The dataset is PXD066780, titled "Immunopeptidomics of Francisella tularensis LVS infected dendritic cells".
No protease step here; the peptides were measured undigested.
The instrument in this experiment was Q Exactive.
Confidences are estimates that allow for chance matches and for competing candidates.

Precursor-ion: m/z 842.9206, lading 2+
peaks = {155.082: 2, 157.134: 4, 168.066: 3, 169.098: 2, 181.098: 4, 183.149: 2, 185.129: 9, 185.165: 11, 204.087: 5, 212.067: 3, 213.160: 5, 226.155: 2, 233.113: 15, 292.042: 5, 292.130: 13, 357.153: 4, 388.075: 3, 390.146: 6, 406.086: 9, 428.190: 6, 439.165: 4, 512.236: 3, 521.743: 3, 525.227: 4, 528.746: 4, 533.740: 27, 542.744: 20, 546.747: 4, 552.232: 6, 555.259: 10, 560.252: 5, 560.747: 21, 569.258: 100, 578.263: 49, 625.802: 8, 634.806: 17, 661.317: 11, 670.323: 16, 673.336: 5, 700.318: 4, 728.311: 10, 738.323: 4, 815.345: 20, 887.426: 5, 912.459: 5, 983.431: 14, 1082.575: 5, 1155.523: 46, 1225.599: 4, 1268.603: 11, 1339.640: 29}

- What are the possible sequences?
  NNQAYHSPATALAIVD, very strong

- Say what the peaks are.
  internal-AL-CO 157.134 | internal-PA 169.098 | internal-AL 185.129 | internal-IV-CO 185.165 | b2-NH3+ 212.067 | internal-IV 213.160 | y2+ 233.113 | b3+ 357.153 | b4+ 428.190 | b10-H2O++ 533.740 | b10++ 542.744 | b11-H2O++ 569.258 | b11++ 578.263 | b12-H2O++ 625.802 | b12++ 634.806 | b13-H2O++ 661.317 | b13++ 670.323 | a6+ 700.318 | b6+ 728.311 | b7+ 815.345 | b9+ 983.431 | b11+ 1155.523 | b12+ 1268.603 | b13+ 1339.640

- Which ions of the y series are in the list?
  y2.